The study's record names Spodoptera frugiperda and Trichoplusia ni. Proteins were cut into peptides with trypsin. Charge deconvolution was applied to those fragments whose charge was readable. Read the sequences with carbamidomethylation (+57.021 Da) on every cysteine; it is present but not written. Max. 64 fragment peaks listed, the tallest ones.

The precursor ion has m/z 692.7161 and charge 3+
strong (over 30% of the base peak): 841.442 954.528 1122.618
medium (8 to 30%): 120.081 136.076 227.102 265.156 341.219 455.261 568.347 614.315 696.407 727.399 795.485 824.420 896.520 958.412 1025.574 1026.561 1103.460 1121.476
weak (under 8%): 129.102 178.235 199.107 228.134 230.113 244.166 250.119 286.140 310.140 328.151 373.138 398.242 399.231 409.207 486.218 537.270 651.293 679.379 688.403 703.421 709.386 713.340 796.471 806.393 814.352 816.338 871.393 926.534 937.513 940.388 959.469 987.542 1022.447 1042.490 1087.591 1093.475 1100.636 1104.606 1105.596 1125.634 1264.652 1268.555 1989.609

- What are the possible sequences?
  KLNEELNIPETVQLGGPPK, probability 99%

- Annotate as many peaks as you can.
  129.102: y1-H2O, 199.107: internal-PE-CO, 227.102: internal-PE, 228.134: y5^2, 244.166: y2, 310.140: internal-PET-H2O, 328.151: internal-PET, 341.219: y3, 373.138: internal-NEE, 398.242: y4, 455.261: y5, 486.218: internal-LNEE, 568.347: y6, 614.315: b5, 679.379: y7-NH3, 696.407: y7, 709.386: b6-H2O, 727.399: b6, 824.420: b7-NH3, 841.442: b7, 896.520: y9, 926.534: a8, 954.528: b8, 1025.574: y10, 1104.606: y11-H2O, 1105.596: y11-NH3, 1122.618: y11, 1264.652: b11-NH3

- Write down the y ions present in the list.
  y2, y3, y4, y5, y6, y7, y9, y10 and y11.

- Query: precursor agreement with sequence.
  The theoretical m/z is 692.7160, which gives an error of +0.1 ppm.

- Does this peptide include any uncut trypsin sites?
  1 found, after K1.

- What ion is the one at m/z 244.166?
  Identity of m/z 244.166: y2 - the last 2 residues (PK), charge 1+.